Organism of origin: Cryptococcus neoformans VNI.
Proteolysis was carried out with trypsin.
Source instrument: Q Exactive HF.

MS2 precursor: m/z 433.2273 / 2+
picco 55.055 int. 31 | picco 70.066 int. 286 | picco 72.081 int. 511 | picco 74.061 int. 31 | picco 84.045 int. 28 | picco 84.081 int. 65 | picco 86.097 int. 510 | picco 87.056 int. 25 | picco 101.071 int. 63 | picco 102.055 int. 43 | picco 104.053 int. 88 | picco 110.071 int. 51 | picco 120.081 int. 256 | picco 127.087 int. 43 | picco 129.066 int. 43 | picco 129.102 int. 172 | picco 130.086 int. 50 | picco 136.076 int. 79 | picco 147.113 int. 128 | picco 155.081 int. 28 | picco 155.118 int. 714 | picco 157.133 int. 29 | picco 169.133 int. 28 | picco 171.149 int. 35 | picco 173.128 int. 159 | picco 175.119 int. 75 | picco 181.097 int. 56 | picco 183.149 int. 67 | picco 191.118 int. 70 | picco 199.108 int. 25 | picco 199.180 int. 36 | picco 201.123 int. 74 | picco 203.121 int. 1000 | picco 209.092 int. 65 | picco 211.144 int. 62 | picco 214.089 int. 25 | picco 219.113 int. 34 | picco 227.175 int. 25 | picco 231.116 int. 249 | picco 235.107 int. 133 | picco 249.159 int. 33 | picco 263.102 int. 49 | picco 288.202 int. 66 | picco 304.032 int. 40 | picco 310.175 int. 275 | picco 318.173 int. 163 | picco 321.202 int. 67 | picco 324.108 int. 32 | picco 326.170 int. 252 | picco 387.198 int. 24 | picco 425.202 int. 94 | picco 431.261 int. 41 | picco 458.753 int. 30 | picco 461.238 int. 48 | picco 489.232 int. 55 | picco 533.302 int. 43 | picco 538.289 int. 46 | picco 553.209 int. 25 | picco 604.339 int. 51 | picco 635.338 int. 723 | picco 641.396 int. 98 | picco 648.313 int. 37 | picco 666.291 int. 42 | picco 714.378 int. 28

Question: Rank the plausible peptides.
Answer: VMPLDYK 0.99

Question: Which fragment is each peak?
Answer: immonium P at 70.066, immonium V at 72.081, immonium K-NH3 at 84.081, immonium L/I at 86.097, immonium M at 104.053, y1-H2O+ at 129.102, y1-NH3+ at 130.086, immonium Y at 136.076, y1+ at 147.113, internal PL-CO at 183.149, a2+ at 203.121, internal PL at 211.144, b2+ at 231.116, y2+ at 310.175, y5++ at 318.173, internal PLD at 326.170, y3+ at 425.202, internal PLDY at 489.232, y4+ at 538.289, y5+ at 635.338